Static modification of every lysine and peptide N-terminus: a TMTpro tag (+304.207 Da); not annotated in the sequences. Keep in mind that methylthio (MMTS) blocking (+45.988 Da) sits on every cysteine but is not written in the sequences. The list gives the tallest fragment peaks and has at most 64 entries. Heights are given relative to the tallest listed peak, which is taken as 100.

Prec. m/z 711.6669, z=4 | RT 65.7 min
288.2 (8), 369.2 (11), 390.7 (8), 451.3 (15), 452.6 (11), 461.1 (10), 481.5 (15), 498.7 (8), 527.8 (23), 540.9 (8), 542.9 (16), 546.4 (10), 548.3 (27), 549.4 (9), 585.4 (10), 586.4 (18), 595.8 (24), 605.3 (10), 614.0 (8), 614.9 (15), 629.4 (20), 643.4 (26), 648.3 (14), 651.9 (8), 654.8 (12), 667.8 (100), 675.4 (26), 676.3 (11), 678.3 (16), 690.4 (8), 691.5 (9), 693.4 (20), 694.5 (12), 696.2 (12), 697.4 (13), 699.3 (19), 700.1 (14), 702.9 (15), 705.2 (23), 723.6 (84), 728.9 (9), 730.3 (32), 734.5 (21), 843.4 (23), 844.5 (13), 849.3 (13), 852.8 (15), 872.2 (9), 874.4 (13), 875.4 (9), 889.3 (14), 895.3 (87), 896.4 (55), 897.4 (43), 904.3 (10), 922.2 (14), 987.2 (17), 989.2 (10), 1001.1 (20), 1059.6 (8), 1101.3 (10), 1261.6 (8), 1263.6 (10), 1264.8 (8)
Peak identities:
288.2  y2
546.4  y4
585.4  b2(2+)
643.4  y5
667.8  b10(3+)
723.6  y13-18(2+)
730.3  y6
843.4  y7
844.5  y7 13C
1001.1  b10(2+)
1059.6  y9
1101.3  b12(2+)
1263.6  y11
1264.8  y11 13C
Best match: KKPNISGFTDISPEELR
Reliability: confident
Alternatives: nothing close
Modified residues: only the fixed ones | Calculated monoisotopic mass: 2842.6374 Da | Mass error: +0.4 ppm | Explained intensity: 30% | Bond coverage: 8 of 16 | Taxon: Homo sapiens | Precursor neutral mass: 2842.638 Da | Stretches of unproven order: K1-K2, P3-S6, G7-F8, T9-D10, L16-R17

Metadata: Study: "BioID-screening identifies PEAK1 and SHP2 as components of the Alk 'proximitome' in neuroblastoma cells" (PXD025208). Species: Homo sapiens. Experimental condition: strain: neuroblastoma cell line expressing inducible ALK-BirA*; material: cells; extract: streptavidin pull-down of biotinylated proteins. Protease used: trypsin. Instrument used: Orbitrap Fusion Lumos. Fragmentation used: CID. Expect fragment mass errors of up to 0.5 m/z.